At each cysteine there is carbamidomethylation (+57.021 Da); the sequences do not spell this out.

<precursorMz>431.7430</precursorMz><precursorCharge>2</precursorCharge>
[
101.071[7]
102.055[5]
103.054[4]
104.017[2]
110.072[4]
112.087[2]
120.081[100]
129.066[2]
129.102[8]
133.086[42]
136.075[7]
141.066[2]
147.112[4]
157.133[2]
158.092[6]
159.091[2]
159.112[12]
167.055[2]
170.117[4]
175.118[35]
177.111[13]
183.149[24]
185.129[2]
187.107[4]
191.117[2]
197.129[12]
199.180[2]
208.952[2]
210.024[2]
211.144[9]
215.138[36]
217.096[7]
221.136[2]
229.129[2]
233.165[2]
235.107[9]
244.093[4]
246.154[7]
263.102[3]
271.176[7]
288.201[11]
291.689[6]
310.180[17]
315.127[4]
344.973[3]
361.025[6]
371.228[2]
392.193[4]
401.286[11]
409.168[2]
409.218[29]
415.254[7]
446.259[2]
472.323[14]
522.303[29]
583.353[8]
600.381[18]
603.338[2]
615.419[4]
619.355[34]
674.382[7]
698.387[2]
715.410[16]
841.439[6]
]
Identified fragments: 175.118 is y1 +R | 288.201 is y2 +L | 401.286 is y3 +L | 472.323 is y4 +A | 600.381 is y5 +Q | 715.410 is y6 +D | 263.102 is b2 +FD | 158.092 is y1-NH3 | 271.176 is y2-NH3 | 583.353 is y5-NH3 | 698.387 is y6-NH3 | 235.107 is a2 | 315.127 is int DQA | 101.071 is imm. Q | 112.087 is imm. R-NH3 | 120.081 is imm. F
Ranked matches: {"FDQALLR": "firm"}
Formula: C39H63N11O11; Calculated mass: 861.4709 Da; Matched intensity: 39%; Bond coverage: 6 of 6; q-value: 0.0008; Taxon: Homo sapiens; Measured neutral mass: 861.471 Da; Termini: one end was not made by the enzyme; Order not fixed by the main ion series: none

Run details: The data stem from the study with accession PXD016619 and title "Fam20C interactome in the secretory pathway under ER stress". Sample: Homo sapiens. Experimental condition: strain: HepG2; material: cells; genotype: FLAG-tagged Fam20C overexpression; extract: anti-FLAG immunoprecipitation, in-gel digest. The protease here was trypsin. MS2 spectra: HCD, acquired on Q Exactive.